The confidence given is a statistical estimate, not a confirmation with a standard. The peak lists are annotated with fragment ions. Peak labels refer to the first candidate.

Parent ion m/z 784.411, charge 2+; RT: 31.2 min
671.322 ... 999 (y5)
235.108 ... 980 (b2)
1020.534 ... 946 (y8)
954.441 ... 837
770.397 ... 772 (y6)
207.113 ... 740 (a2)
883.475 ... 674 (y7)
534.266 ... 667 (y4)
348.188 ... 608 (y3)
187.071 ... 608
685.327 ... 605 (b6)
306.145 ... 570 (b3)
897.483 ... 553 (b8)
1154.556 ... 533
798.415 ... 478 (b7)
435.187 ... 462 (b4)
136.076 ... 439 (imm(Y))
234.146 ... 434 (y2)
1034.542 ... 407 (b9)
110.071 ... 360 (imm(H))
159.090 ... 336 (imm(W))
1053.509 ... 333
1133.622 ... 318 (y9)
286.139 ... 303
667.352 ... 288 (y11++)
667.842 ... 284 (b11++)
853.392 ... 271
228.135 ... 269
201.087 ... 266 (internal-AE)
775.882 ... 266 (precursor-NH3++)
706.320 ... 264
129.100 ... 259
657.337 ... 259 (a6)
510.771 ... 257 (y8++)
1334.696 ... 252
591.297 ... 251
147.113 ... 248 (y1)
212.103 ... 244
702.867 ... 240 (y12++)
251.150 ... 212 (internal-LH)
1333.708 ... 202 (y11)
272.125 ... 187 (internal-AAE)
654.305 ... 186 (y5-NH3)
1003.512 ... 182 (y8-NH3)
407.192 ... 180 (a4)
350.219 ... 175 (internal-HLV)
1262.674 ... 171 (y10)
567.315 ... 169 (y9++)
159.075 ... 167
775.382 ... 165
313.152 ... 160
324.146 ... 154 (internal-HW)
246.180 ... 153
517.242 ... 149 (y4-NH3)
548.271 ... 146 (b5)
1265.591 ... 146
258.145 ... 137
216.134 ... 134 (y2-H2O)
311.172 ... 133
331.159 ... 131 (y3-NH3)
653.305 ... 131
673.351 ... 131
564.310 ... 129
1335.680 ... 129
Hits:
1) YAAELHLVHWNSK	90%
Modified residues: none; Monoisotopic mass: 1566.7943 Da; Matched intensity: 73%; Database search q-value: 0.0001; Protein: Carbonic anhydrase 3 (CA3, Q3SZX4); Protein positions: 114-126; Residues whose order the peaks leave open: none

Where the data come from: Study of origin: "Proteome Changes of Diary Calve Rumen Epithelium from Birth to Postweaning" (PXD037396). Sample origin: Bos taurus. Sample conditions: strain: Holstein; material: rumen epithelium. Protease used: trypsin. Tandem mass spectra were obtained on Q Exactive HF by means of HCD fragmentation.